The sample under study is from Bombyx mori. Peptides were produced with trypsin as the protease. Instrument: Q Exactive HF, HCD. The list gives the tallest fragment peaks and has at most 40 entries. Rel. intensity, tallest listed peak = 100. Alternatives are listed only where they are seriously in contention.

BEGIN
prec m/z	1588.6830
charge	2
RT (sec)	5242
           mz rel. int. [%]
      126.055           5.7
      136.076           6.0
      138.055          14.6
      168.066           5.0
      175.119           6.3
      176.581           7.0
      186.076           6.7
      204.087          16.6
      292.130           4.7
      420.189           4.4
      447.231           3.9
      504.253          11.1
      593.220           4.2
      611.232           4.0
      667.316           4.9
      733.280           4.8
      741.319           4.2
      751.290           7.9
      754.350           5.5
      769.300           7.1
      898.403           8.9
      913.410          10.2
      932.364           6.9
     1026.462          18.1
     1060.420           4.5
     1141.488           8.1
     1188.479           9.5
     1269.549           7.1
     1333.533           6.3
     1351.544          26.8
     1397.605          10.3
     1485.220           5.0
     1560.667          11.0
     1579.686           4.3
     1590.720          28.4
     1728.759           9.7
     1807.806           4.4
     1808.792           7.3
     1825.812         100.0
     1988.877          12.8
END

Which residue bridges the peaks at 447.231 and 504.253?
Peak-to-peak difference 57.022; matches glycine (G), residue mass 57.021.

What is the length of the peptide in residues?
The peptide has 30 residues.

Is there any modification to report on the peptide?
No, none to report.

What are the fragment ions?
  175.119 y1 +R
  447.231 y5
  504.253 y6 +G
  667.316 y7 +Y
  754.350 y8 +S
  898.403 y10 +GS
  1026.462 y11 +Q
  1141.488 y12 +D
  1269.549 y13 +Q
  1397.605 y14 +Q
  1560.667 y15 +Y
  1728.759 y17 +PA
  1825.812 y18 +P
  913.410 y18++
  1988.877 y19 +Y
  611.232 b6
  769.300 b8 +SA
  932.364 b9 +Y
  1060.420 b10 +Q
  1188.479 b11 +Q
  1351.544 b12 +Y
  1807.806 y18-H2O
  1808.792 y18-NH3
  593.220 b6-H2O
  751.290 b8-H2O
  1333.533 b12-H2O
  1579.686 precursor-H2O++
  292.130 internal YQ
  420.189 internal YQQ
  136.076 imm. Y

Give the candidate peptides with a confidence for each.
  SSSADYSAYQQYPPAYQQDQGSSYGGGASR [confident]

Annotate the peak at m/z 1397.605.
The m/z 1397.605 peak is y14, meaning the last 14 residues (QQDQGSSYGGGASR), charge 1+.

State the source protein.
RRM domain-containing protein (100127018, A0A8R2HPR6), residues 379 to 408.